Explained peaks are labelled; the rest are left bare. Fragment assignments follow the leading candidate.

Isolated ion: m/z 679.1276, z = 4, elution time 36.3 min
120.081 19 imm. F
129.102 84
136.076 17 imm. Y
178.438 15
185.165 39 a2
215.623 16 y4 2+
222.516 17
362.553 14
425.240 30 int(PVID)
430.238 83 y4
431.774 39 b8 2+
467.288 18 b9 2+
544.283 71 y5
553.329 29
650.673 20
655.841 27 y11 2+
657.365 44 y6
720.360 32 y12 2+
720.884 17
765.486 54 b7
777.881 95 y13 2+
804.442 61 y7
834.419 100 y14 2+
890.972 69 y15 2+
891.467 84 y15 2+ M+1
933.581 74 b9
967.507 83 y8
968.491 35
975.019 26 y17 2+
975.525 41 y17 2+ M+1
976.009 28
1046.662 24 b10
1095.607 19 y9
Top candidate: VIKPVIDPALLDENTKYFINPTGR (prob. 0.99)
PTMs: none
Precursor error: -1.4 ppm
Share of listed intensity explained: 82%
Bond coverage: 13 of 23
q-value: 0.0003
Precursor neutral mass: 2712.481 Da
Order not shown by the fragments: V1-D7, N14-T15, P21-R24

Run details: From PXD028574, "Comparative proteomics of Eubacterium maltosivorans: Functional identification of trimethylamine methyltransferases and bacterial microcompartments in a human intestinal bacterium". This one is from Eubacterium maltosivorans. The sample: material: cells; medium: basal medium with 2.5 g/L peptone and 2.5 g/L yeast extract; treatment: carnitine; dose: 20 mM; time: late exponential phase. The protein sample was treated with trypsin for digestion. Spectra were acquired by HCD fragmentation; the instrument was Orbitrap Exploris 480.